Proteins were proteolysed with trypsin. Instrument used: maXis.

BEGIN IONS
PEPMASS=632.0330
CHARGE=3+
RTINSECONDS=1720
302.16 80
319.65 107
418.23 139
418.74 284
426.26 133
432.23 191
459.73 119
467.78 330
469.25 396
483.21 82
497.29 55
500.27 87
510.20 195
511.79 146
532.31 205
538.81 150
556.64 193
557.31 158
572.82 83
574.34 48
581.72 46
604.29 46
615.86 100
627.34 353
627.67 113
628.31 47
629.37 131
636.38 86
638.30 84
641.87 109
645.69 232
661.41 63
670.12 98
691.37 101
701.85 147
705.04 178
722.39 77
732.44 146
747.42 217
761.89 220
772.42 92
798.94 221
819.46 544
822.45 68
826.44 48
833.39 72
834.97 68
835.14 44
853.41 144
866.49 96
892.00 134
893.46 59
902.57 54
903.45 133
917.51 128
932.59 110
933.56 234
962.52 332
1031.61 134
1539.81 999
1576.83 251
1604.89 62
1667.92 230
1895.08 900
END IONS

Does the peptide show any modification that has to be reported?
The answer is yes: carbamidomethylation on C5.

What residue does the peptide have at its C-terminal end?
Arginine, written R.

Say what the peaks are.
y4 at 532.31; y6 +LS at 732.44; y7 +S at 819.46; y9 +VL at 1031.61; y11++ +NH at 641.87; y13 +PC[Carbamidomethyl] at 1539.81; y14 +K at 1667.92; y14+++ at 556.64; b7++ at 432.23; b8 +V at 962.52; y13-NH3++ at 761.89; b10-H2O++ at 572.82

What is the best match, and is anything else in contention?
IIKPC[Carbamidomethyl]NHVLSLSFPIR
Estimated confidence: very likely
Other possibilities: -